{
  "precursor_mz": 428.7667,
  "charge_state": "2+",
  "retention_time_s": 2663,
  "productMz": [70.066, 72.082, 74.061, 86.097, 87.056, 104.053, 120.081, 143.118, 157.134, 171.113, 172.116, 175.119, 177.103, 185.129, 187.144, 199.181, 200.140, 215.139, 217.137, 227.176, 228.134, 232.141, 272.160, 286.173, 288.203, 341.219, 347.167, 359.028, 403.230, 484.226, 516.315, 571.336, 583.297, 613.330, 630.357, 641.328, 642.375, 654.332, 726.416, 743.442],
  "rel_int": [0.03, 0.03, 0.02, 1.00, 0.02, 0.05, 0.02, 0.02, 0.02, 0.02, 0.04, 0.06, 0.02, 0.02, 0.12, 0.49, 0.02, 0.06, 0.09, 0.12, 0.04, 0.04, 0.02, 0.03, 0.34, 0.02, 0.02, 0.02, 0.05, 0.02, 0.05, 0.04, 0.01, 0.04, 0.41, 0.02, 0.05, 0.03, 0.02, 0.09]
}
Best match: LLNLDLR
Certainty: near certain, 99%
Close rivals: nothing close
PTMs: none; Chemical formula: C38H69N11O11; Precursor mass error: +1.2 ppm; Matched intensity: 77%; Bond coverage: 6 of 6; Neutral mass: 855.519 Da; Residues the ladder does not order: none
What each peak is:
86.097 → imm. L/I
87.056 → imm. N
175.119 → y1
199.181 → a2
200.140 → internal-LN-CO
227.176 → b2
228.134 → internal-LN
288.203 → y2
341.219 → b3
403.230 → y3
516.315 → y4
613.330 → y5-NH3
630.357 → y5
726.416 → y6-NH3
743.442 → y6

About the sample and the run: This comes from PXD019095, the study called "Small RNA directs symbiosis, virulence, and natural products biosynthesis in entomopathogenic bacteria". Sample organism: Photorhabdus laumondii. Proteins were cut into peptides with trypsin. The peptides were measured on Q Exactive.